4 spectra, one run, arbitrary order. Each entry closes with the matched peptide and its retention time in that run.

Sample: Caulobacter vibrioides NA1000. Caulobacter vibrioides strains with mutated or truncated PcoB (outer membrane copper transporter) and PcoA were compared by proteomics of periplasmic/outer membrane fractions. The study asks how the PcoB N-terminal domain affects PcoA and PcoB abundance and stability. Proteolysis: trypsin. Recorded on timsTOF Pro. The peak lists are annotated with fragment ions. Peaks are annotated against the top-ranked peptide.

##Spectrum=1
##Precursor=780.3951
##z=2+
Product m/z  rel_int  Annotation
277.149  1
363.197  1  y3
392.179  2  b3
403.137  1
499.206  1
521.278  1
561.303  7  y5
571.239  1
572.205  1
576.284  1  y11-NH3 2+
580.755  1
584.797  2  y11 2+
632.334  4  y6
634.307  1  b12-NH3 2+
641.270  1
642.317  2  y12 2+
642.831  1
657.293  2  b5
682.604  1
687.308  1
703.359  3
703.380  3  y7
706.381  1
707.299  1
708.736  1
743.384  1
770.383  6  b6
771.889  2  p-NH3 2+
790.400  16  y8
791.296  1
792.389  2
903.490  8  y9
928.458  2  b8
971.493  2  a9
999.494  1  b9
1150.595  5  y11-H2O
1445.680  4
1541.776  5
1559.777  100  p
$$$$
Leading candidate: LYDQHLSAAPTSTR
Estimated probability: 99%
Recorded at 20.8 min

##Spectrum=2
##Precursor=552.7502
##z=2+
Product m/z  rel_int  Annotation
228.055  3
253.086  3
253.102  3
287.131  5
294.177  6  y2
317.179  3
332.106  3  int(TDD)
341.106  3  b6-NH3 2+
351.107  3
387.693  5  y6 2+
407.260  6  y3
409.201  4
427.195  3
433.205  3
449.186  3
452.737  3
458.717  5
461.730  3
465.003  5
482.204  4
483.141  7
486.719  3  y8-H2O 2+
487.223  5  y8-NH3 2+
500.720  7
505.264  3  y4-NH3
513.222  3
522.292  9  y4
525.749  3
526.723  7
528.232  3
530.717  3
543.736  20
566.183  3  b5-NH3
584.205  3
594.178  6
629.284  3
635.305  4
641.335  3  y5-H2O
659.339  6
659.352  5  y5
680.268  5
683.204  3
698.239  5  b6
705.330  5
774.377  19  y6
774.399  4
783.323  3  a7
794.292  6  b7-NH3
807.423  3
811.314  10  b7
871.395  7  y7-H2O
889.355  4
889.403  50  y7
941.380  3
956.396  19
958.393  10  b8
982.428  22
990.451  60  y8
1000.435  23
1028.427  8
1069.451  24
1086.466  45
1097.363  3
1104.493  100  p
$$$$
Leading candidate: NTDDHDLFK
Estimated probability: 99%
Recorded at 21.3 min

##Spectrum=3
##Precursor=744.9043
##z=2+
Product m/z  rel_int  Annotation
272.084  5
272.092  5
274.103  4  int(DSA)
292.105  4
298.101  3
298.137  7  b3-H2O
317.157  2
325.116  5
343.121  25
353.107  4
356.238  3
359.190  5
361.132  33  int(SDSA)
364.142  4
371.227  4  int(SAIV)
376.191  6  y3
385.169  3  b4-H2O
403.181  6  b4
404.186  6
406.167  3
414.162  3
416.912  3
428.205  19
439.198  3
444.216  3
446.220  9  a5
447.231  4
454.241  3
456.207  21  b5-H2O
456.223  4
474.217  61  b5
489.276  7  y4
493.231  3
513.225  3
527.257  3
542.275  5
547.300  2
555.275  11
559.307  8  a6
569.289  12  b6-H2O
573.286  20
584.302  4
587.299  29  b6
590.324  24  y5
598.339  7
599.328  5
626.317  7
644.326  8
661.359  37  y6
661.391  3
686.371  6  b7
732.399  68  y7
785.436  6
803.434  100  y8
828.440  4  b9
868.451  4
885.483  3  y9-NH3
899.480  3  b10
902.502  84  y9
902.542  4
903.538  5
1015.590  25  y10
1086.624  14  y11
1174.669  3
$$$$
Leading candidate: ISDSAIVAAATLSNR
Estimated probability: 99%
Recorded at 36.2 min

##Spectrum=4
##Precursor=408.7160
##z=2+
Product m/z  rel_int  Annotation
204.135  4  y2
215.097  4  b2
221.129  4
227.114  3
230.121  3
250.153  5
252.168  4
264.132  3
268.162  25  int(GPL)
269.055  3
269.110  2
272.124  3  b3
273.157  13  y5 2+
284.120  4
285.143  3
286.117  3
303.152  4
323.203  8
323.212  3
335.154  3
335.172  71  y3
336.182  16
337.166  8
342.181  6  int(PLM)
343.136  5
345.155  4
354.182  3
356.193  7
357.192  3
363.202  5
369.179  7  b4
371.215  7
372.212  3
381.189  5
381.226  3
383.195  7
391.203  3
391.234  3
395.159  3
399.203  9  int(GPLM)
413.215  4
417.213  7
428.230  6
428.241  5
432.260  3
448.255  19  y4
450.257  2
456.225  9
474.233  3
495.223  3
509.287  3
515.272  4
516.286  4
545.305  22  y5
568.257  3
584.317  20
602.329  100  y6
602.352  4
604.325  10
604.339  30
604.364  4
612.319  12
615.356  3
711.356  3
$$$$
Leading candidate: DVGPLMGK
Estimated probability: 99%
Recorded at 24.9 min